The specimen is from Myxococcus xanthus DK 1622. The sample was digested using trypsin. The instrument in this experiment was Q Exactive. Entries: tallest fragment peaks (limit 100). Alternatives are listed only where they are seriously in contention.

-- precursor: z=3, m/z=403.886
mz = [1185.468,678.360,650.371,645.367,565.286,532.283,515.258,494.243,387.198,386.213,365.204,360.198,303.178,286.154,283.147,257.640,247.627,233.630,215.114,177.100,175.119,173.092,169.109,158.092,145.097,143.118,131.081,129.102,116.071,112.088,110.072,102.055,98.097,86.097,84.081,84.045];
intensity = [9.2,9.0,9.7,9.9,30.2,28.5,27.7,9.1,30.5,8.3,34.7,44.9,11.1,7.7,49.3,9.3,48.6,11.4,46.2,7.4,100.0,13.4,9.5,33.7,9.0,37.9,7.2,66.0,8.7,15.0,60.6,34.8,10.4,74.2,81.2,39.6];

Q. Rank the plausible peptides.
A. RAHEALQTGAR (0.99)

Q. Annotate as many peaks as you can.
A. 84.045 = imm(E-H2O) | 86.097 = imm(L/I) | 102.055 = imm(E) | 110.072 = imm(H) | 112.088 = imm(R-NH3) | 158.092 = y1-NH3 | 175.119 = y1 | 247.627 = b4++ | 257.640 = y5-H2O++ | 283.147 = b5++ | 286.154 = y3-NH3 | 303.178 = y3 | 365.204 = b3 | 386.213 = y4-H2O | 387.198 = y4-NH3 | 494.243 = b4 | 515.258 = y5-NH3 | 532.283 = y5 | 565.286 = b5 | 645.367 = y6 | 650.371 = a6 | 678.360 = b6

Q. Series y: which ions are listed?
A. y1, y3, y5 and y6.

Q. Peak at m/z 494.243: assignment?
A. m/z 494.243, ion b4, the first 4 residues (RAHE), charge 1+.

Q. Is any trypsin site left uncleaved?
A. After R1; 1 in total.

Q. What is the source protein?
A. Glycosyl hydrolase, family 13 (MXAN_3694, Q1D642), residues 637 to 647.